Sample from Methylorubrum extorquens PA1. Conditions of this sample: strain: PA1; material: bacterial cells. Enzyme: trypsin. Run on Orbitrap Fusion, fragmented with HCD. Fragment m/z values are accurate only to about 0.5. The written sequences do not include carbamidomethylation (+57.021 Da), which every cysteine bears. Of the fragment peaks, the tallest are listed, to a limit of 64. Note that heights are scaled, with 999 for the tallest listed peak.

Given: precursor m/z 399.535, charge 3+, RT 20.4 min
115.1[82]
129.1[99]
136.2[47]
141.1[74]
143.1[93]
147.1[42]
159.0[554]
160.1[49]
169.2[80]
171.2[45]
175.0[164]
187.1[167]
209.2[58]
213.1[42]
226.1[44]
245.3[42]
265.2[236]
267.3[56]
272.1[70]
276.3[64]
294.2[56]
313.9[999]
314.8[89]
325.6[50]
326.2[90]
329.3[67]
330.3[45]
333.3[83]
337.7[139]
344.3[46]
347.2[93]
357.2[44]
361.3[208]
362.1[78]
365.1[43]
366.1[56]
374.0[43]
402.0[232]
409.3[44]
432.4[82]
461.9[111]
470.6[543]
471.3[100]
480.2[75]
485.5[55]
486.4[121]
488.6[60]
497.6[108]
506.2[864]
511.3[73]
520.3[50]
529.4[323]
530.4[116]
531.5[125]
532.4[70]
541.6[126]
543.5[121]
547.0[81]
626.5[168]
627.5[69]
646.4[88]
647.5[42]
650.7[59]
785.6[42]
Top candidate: DAAHRDGIWR - 99%
Calculated mass: 1195.5847 Da
Cleavages seen: 8 of 9
Measured neutral mass: 1195.583 Da
Residues whose order the peaks leave open: G7-I8
Interpreted peaks: 175.0 -> y_1, 361.3 -> y_2, 531.5 -> y_4, 646.4 -> y_5, 402.0 -> y_6^2+, 470.6 -> y_7^2+, 313.9 -> y_7^3+, 506.2 -> y_8^2+, 337.7 -> y_8^3+, 541.6 -> y_9^2+, 187.1 -> b_2, 276.3 -> b_5^2+, 344.3 -> y_2-17, 169.2 -> b_2-18, 159.0 -> imm. W, 647.5 -> y_5 isotope